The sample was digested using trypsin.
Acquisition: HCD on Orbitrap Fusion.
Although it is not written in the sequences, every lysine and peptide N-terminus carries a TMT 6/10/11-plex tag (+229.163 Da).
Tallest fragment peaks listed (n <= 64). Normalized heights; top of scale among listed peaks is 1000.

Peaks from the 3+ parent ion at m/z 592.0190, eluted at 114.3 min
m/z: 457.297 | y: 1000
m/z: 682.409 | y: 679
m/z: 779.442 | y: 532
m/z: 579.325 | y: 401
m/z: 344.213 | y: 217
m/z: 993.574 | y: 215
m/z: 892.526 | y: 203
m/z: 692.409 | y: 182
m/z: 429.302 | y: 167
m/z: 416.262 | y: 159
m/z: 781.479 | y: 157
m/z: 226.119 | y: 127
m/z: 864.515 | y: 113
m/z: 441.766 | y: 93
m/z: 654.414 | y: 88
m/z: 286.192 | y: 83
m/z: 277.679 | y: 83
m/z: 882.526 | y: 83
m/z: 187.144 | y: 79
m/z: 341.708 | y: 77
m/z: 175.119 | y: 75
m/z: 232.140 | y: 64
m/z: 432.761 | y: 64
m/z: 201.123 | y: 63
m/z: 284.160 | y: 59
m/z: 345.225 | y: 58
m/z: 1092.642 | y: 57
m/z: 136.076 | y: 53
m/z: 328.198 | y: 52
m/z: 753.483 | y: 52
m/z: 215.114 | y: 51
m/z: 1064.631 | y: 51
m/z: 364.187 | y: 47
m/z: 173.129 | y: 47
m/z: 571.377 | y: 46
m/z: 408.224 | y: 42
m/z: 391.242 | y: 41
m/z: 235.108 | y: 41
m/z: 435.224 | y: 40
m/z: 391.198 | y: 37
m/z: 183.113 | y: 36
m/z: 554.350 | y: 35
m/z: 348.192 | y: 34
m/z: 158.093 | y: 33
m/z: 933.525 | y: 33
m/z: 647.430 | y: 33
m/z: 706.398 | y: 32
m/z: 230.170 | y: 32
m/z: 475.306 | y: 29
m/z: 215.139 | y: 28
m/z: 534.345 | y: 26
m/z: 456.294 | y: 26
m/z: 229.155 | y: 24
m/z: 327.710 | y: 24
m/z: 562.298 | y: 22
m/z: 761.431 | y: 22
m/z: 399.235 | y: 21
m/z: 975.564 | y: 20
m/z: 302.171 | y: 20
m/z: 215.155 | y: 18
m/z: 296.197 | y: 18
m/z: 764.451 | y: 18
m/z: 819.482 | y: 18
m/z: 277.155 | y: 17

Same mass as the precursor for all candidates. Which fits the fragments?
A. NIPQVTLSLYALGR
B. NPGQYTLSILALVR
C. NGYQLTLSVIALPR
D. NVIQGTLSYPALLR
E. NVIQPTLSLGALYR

A fits best. The counts of b and y ions that match are 16 for A, 2 for B, 3 for C, 3 for D and 9 for E.

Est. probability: 0.99
Fragment ions: 136.076 imm. Y, 158.093 y1-17, 173.129 internal-VT-28, 175.119 y1, 183.113 internal-VT-18, 187.144 internal-TL-28, 201.123 internal-VT, 215.114 y2-17, 215.139 internal-TL, 226.119 internal-PQ, 230.170 whole tag, 232.140 y2, 235.108 internal-YA, 277.155 internal-LY, 284.160 internal-TLS-18, 302.171 internal-TLS, 328.198 y3-17, 344.213 b1, 345.225 y3, 348.192 internal-LYA, 364.187 internal-SLY, 399.235 y4-17, 416.262 y4, 429.302 a2, 435.224 internal-SLYA, 457.297 b2, 554.350 b3, 562.298 y5-17, 579.325 y5, 654.414 a4, 682.409 b4, 692.409 y6, 753.483 a5, 761.431 y7-18, 764.451 b5-17, 779.442 y7, 781.479 b5, 864.515 b6-18, 882.526 b6, 892.526 y8, 975.564 y9-18, 993.574 y9, 1064.631 b8-18, 1092.642 y10